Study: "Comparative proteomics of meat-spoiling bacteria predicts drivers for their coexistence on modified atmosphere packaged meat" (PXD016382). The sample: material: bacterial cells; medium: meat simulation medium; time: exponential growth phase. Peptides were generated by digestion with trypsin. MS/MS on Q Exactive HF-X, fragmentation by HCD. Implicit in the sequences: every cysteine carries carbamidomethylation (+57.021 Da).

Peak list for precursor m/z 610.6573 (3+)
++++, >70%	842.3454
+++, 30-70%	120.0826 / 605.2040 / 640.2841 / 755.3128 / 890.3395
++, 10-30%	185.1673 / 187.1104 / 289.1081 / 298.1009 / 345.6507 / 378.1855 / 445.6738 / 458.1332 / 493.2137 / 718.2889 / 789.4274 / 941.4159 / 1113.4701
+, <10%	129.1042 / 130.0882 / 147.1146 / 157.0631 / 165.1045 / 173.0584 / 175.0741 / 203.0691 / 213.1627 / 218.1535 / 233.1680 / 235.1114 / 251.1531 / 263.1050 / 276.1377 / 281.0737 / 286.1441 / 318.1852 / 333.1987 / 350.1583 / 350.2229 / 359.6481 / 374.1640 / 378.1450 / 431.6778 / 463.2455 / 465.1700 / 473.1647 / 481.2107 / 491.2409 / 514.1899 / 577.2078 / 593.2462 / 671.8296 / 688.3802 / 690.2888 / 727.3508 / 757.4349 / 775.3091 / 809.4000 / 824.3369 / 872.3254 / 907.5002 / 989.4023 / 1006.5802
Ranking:
1. VLFQGSSAEQEAHIWK	very likely
Modifications: none | Monoisotopic mass: 1828.9108 Da | Precursor error: +21.4 ppm | Bonds covered: 4 of 15 | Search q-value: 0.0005
Annotated peaks:
* 120.0826 = imm. F
* 129.1042 = y1-H2O
* 130.0882 = y1-NH3
* 147.1146 = y1
* 185.1673 = a2
* 213.1627 = b2
* 333.1987 = y2
* 671.8296 = y12²⁺
* 727.3508 = y13-NH3²⁺
* 809.4000 = y14²⁺